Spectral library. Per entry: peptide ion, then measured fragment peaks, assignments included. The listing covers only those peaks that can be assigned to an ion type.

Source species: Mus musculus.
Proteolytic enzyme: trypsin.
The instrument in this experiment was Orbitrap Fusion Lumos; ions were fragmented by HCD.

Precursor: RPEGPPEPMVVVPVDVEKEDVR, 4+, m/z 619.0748
171.1485 : 0.12 "internal-VV-28" | 175.1180 : 0.14 "y(1)" | 199.1432 : 0.16 "internal-VV" | 201.1047 : 0.18 "internal-PM-28" |
229.0997 : 0.24 "internal-PM" | 269.1422 : 0.20 "b(5)^2" | 274.1865 : 0.56 "y(2)" | 317.6678 : 0.14 "b(6)^2" |
328.1684 : 0.21 "internal-PMV" | 382.1888 : 0.09 "b(7)^2" | 427.2372 : 0.16 "internal-PMVV" | 430.7161 : 0.23 "b(8)^2" |
440.2249 : 0.35 "b(4)" | 496.2398 : 0.09 "b(9)^2" | 526.3060 : 0.08 "internal-PMVVV" | 537.2780 : 0.17 "b(5)" |
545.7731 : 0.10 "b(10)^2" | 570.9742 : 0.15 "y(15)^3" | 593.3093 : 0.93 "y(10)^2" | 642.8433 : 0.21 "y(11)^2" |
646.3494 : 0.09 "y(5)" | 692.3777 : 0.19 "y(12)^2" | 735.3786 : 0.31 "a(7)" | 741.9122 : 0.19 "y(13)^2" |
742.4150 : 0.20 "y(13)^2 13C" | 763.3747 : 1.00 "b(7)" | 775.3908 : 0.11 "y(6)" | 874.4655 : 0.09 "y(7)" |
989.4915 : 0.14 "y(8)" | 991.4730 : 0.19 "b(9)" | 1185.6118 : 0.52 "y(10)"
Assignment confidence: confident, 99%

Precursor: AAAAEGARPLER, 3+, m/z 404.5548
143.0808 : 0.47 "b(2)" | 158.0916 : 0.10 "y(1)-17" | 175.1181 : 0.87 "y(1)" | 214.1186 : 0.06 "b(3)" |
399.7324 : 0.37 "y(7)^2" | 464.2548 : 0.28 "y(8)^2" | 499.7729 : 0.50 "y(9)^2" | 514.2986 : 0.30 "y(4)" |
535.2919 : 1.00 "y(10)^2" | 570.8101 : 0.31 "y(11)^2" | 781.4322 : 0.21 "y(7)-17" | 910.4745 : 0.08 "y(8)-17"
Assignment confidence: confident, 99%